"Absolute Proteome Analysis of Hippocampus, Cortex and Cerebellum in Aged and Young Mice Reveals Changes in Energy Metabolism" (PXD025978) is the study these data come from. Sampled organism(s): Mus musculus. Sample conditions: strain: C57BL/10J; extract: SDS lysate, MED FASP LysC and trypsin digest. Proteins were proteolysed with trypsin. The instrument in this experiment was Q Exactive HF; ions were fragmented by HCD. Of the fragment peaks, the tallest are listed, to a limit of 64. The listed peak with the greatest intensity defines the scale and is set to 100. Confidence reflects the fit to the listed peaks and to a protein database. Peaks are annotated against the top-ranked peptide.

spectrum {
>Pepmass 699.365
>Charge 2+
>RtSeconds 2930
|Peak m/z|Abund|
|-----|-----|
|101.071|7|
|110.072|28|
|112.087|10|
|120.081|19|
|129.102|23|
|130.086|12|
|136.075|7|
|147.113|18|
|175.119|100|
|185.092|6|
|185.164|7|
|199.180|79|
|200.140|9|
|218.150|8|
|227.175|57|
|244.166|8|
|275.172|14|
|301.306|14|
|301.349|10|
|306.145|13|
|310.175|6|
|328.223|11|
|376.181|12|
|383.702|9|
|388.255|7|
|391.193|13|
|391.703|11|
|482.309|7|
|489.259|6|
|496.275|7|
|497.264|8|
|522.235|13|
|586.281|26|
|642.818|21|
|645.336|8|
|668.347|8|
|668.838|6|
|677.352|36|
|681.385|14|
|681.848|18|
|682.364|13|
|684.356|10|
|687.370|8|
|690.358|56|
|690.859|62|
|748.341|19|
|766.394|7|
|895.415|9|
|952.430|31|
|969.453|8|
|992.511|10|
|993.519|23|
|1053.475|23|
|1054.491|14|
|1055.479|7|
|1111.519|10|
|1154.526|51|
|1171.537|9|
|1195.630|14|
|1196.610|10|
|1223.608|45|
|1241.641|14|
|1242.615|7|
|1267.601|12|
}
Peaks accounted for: y1 175.119 | a2 199.180 | parent-H2O 2+ 13C 690.859 | b2 227.175 | parent-H2O 2+ 690.358 | y10-NH3 1154.526 | b11 1223.608 | y8-NH3 952.430 | y10 2+ 586.281 | y9-NH3 1053.475 | y11 2+ 642.818 | immonium F 120.081 | y6-NH3 748.341 | internal-TGF 306.145 | y3 391.193 | y4 522.235 | y11-NH3 1267.601 | b3 328.223 | immonium R-NH3 112.087 | y7-NH3 895.415 | y8 969.453
What it could be:
1) ILTTGFSRMSER (very strong)
Chemical formula: C59H100N18O19S
Share of listed intensity explained: 58%
Bonds covered: 7 of 11
Precursor neutral mass: 1396.715 Da